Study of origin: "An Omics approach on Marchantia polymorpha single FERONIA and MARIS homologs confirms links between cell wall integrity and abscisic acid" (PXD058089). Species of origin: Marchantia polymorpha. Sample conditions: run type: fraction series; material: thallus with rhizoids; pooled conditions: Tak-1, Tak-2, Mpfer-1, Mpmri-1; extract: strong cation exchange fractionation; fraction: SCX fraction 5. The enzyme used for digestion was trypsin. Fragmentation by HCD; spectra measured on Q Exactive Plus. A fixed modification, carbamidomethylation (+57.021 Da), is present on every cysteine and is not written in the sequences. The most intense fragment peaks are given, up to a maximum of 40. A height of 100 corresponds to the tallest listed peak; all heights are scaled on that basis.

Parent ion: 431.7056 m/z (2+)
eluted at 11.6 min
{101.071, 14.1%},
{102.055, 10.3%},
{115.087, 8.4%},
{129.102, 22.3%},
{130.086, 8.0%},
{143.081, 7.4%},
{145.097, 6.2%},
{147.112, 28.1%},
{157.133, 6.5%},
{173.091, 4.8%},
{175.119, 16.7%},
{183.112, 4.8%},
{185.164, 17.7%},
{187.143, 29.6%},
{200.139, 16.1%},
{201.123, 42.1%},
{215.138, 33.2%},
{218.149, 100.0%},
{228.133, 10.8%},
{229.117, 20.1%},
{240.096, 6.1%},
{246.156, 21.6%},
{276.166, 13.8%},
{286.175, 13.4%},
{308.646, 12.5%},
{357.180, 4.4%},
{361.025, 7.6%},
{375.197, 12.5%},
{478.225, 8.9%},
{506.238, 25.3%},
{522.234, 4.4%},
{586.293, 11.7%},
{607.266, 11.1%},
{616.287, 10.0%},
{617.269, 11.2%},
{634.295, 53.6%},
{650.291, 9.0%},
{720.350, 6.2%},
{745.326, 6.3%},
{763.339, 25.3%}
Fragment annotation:
y1 175.119
y2 246.156
y3 375.197
y4 506.238
y5 634.295
y6 763.339
b2 229.117
b3 357.180
y5-H2O 616.287
y5-H2O^2+ 308.646
y6-H2O 745.326
a2 201.123
Imm-Q 101.071
Imm-E 102.055
Suggested sequence: VEQMEAR (good)
Modifications: none
Molecular formula: C34H59N11O13S
Mass error: -5.6 ppm
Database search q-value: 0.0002
Observed mass: 861.397 Da